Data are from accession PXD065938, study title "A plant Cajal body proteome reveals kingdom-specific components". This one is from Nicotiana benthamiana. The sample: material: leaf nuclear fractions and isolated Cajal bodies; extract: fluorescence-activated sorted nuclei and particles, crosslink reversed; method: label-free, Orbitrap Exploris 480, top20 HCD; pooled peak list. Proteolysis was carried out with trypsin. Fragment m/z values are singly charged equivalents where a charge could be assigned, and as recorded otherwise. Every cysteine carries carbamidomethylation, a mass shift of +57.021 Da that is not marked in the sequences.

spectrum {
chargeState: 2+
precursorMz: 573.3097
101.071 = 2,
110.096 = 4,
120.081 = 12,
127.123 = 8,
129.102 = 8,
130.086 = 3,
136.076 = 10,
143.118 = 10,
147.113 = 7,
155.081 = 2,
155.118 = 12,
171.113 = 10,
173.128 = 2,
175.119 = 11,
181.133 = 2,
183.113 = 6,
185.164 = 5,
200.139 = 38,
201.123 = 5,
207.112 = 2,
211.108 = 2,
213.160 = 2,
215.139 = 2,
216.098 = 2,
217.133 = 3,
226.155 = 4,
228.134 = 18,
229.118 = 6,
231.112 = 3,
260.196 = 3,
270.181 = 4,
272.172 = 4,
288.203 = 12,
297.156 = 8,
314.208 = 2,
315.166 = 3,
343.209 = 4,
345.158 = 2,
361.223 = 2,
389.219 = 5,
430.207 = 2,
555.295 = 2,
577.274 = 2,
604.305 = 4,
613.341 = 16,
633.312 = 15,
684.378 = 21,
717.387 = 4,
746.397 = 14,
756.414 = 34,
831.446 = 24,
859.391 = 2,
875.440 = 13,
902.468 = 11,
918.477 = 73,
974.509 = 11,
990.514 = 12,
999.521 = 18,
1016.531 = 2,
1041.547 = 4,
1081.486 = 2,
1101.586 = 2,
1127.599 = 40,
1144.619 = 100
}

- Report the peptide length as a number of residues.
  11 residues long.

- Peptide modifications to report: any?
  No, there is none to report.

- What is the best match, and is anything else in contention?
  NLSFAGNVAPR (0.90)

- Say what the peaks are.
    918.48 y9+
  200.14 a2+
  831.45 y8+
  684.38 y7+
  228.13 b2+
  613.34 y6+
  120.08 immonium F
  175.12 y1+
  297.16 b3-H2O+
  272.17 y2+
  343.21 y3+
  315.17 b3+
  211.11 b2-NH3+

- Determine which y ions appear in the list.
  y1, y2, y3, y6, y7, y8 and y9.

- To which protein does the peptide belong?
  Uncharacterized protein LOC104239479 (LOC104239479, A0A1U7XS05, Nicotiana sylvestris), residues 576 to 586 (shared; other genes: 2).